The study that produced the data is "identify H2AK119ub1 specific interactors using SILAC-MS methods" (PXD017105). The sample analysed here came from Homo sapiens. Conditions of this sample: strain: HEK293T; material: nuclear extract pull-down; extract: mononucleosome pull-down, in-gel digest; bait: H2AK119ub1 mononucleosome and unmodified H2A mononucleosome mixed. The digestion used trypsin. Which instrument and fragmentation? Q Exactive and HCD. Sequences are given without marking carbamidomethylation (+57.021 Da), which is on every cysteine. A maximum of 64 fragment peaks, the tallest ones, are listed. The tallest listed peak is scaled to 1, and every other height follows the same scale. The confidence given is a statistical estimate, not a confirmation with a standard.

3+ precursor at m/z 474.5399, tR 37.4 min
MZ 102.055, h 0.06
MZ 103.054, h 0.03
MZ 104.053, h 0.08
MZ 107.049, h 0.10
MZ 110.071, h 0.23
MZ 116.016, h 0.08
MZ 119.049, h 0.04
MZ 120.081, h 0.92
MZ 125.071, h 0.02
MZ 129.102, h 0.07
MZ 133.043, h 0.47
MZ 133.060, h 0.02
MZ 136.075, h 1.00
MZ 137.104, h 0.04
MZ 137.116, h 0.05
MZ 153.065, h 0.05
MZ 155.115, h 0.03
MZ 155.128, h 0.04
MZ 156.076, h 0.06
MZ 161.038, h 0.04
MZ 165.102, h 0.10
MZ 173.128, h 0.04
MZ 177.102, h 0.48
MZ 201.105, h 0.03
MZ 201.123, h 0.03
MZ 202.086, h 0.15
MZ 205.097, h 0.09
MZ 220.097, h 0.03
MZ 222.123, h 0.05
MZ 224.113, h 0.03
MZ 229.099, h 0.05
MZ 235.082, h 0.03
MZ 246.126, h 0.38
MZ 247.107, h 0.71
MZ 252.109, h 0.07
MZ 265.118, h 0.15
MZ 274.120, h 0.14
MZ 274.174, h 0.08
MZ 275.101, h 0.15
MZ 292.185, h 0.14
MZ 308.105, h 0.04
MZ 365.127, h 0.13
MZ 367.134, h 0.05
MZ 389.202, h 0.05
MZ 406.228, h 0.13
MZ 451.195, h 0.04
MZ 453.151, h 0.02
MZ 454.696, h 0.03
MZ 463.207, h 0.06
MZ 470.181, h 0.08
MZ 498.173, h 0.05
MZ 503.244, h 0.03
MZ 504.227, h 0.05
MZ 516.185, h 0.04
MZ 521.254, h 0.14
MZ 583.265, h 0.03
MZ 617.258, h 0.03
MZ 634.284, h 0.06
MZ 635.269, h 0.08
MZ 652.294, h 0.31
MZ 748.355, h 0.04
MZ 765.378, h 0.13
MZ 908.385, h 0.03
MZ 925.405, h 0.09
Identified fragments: y1 at 155.128, y2 at 292.185, y3 at 406.228, y4 at 521.254, y5 at 652.294, y6 at 765.378, y7 at 925.405, y7++ at 463.207, y1-H2O at 137.116, y2-H2O at 274.174, y3-NH3 at 389.202, y4-H2O at 503.244, y4-NH3 at 504.227, y5-H2O at 634.284, y5-NH3 at 635.269, y6-NH3 at 748.355, y7-NH3 at 908.385, y7-NH3++ at 454.696, b2-H2O at 275.101, a1 at 102.055, a2 at 265.118, int GF-CO at 177.102, int GF at 205.097, int NH-CO at 224.113, int CI-CO at 246.126, int NH at 252.109, int CI at 274.120, int FC at 308.105, int GFC at 365.127, int DNH at 367.134, int MDNH at 498.173, M immonium at 104.053, H immonium at 110.071, F immonium at 120.081, C(cam) immonium at 133.043, Y immonium at 136.075
Interpretation: EYGFCIMDNHK[+8.0142]
How sure: very high
Chemical formula: C55[13C]6H88N14[15N]2O19S2
Mass error: -1.1 ppm
Share of listed intensity explained: 75%
Backbone bonds with an ion: 7 of 10
Protein match: DNA topoisomerase 1 (TOP1, P11387)